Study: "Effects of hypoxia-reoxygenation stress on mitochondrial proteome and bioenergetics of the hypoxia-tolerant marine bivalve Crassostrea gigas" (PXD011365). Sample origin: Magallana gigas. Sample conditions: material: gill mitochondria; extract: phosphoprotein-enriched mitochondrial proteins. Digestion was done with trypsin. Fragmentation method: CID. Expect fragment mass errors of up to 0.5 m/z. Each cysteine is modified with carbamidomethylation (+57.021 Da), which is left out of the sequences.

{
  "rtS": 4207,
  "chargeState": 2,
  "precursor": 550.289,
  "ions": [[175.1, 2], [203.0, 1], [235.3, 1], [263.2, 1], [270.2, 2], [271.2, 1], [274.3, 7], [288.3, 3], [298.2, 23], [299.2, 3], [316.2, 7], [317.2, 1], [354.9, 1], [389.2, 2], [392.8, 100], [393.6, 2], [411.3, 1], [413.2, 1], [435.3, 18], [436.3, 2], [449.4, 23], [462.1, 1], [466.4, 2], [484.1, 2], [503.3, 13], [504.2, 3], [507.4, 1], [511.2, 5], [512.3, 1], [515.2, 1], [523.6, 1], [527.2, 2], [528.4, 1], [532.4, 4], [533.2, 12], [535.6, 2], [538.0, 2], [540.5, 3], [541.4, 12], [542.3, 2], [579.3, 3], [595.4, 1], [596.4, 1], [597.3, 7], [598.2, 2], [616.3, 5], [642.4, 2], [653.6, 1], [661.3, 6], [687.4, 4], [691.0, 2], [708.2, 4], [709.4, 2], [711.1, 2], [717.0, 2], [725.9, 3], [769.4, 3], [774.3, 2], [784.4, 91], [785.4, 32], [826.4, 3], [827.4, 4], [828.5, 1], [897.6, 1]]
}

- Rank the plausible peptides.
  DSLPAINDVR
Posterior probability: 0.99

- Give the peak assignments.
  274.3 [y2]; 389.2 [y3]; 503.3 [y4]; 616.3 [y5]; 687.4 [y6]; 784.4 [y7]; 392.8 [y7++]; 449.4 [y8++]; 316.2 [b3]; 597.3 [b6]; 826.4 [b8]; 298.2 [b3-H2O]; 579.3 [b6-H2O]; 288.3 [a3]; 541.4 [p-H2O++]; 504.2 [y4 iso1]; 598.2 [b6 iso1]; 785.4 [y7 iso1]

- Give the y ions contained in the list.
  y2, y3, y4, y5, y6, y7 and y8.

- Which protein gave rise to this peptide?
  NAD(P)H oxidase (H2O2-forming) (CGI_10025370, K1REJ8), residues 111 to 120 (other genes whose proteins hold it: 2).

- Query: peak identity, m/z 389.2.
  m/z 389.2 is y3: the last 3 residues (DVR), charge 1+.